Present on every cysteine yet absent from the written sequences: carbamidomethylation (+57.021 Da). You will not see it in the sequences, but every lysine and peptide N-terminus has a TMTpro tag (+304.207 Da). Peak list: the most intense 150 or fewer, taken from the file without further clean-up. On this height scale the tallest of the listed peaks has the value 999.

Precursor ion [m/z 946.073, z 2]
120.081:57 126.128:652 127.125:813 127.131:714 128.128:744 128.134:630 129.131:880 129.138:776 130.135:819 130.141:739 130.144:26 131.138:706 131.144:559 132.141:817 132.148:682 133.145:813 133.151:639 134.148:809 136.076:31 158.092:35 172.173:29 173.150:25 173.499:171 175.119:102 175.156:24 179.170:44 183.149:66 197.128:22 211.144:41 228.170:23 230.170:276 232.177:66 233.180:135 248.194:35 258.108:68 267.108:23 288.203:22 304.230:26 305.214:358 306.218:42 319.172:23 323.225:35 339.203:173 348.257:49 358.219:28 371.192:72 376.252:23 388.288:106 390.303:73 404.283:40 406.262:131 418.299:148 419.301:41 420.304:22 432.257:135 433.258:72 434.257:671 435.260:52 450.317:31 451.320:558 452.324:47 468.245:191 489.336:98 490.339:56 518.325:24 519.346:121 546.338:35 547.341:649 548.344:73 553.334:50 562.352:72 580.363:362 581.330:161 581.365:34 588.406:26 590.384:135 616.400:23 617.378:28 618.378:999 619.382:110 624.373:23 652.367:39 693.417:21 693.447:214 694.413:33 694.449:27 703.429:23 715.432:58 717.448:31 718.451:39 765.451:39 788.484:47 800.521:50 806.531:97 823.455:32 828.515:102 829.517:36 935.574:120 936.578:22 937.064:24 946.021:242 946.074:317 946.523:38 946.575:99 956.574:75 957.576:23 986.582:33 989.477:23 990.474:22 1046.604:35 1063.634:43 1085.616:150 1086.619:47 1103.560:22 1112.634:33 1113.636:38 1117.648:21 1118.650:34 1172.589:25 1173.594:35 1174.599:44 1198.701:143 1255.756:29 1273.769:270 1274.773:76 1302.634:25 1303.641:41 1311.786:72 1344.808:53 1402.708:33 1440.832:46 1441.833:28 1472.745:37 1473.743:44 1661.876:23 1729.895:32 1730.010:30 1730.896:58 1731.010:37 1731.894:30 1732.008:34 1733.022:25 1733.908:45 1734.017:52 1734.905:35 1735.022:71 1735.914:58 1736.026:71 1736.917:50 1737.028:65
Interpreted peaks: 126.128 reporter ion, 127.125 reporter ion, 127.131 reporter ion, 128.128 reporter ion, 128.134 reporter ion, 129.131 reporter ion, 129.138 reporter ion, 130.135 reporter ion, 130.141 reporter ion, 130.144 reporter ion, 131.138 reporter ion, 131.144 reporter ion, 132.141 reporter ion, 132.148 reporter ion, 133.145 reporter ion, 133.151 reporter ion, 134.148 reporter ion, 183.149 int. PL-CO, 211.144 int. PL, 258.108 int. QE, 305.214 intact tag, 306.218 intact tag iso1, 339.203 int. PLQ, 371.192 int. LQE, 406.262 a1, 434.257 b1, 435.260 b1 iso1, 451.320 y1, 452.324 y1 iso1, 468.245 int. PLQE, 519.346 a2, 547.341 b2, 548.344 b2 iso1, 562.352 y2-H2O, 580.363 y2, 581.330 int. PLQEL, 581.365 y2 iso1, 590.384 a3, 618.378 b3, 619.382 b3 iso1, 693.447 y3, 694.413 int. PLQELI, 694.449 y3 iso1, 715.432 b4, 800.521 a5, 806.531 y4, 828.515 b5, 829.517 b5 iso1, 935.574 y5, 936.578 y5 iso1, 937.064 prec-H2O 2+, 946.074 prec 2+, 946.575 prec 2+ iso1, 956.574 b6, 957.576 b6 iso1, 1046.604 y6-NH3, 1063.634 y6, 1085.616 b7, 1086.619 b7 iso1, 1198.701 b8, 1255.756 y8-H2O, 1273.769 y8, 1274.773 y8 iso1, 1311.786 b9, 1344.808 y9, 1440.832 b10, 1441.833 b10 iso1
Match: ELAPLQELIEK (99%)
Modified residues: only the fixed ones; Monoisotopic mass: 1890.1323 Da; Backbone bonds with an ion: 10 of 10; Observed mass: 1890.131 Da

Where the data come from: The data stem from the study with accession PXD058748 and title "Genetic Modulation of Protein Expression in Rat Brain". Organism: Rattus norvegicus. Conditions of this sample: material: whole brain. Peptides were produced with trypsin as the protease. The instrument in this experiment was Orbitrap Fusion; ions were fragmented by HCD.